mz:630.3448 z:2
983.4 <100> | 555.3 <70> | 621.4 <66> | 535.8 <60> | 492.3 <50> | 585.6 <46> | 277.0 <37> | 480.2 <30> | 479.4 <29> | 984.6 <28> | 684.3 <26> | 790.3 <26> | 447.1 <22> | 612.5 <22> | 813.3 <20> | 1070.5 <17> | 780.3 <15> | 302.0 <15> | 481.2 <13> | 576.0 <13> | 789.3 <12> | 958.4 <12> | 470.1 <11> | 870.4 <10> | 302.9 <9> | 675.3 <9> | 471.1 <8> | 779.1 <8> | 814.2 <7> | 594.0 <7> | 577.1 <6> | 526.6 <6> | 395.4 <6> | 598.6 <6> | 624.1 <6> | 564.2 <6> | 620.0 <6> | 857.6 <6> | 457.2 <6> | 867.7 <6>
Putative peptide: (+229.16)-QVQVEGLSGN (99%)
Mods: a TMT 6/10/11-plex tag on the N-terminus
Molecular formula: C50[13C]4H91N14[15N]O19
Calculated monoisotopic mass: 1258.6720 Da
Precursor error: +2.4 ppm
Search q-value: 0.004
Peak annotations: 277.0 y(3)+, 447.1 y(5)+, 457.2 b(2)+, 576.0 y(6)+, 577.1 y(6)+ isotope, 621.4 p-H2O++, 675.3 y(7)+, 684.3 b(4)+, 813.3 b(5)+, 814.2 b(5)+ isotope, 870.4 b(6)+, 983.4 b(7)+, 984.6 b(7)+ isotope, 1070.5 b(8)+

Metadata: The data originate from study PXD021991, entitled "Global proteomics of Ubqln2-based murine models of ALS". Organisms in this study: Homo sapiens and Mus musculus. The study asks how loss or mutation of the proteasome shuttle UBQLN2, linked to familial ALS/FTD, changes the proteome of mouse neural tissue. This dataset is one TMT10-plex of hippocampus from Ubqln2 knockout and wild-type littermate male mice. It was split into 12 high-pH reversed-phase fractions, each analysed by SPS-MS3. Conditions of this sample: material: hippocampus; tmt channels: Ubqln2 knockout and wild type littermates mixed; method: TMT10-plex SPS-MS3, Orbitrap Fusion; fraction: 11. enzyme=trypsin. How were the ions fragmented? By CID. Low-resolution MS/MS; allow 0.5 m/z on fragment masses.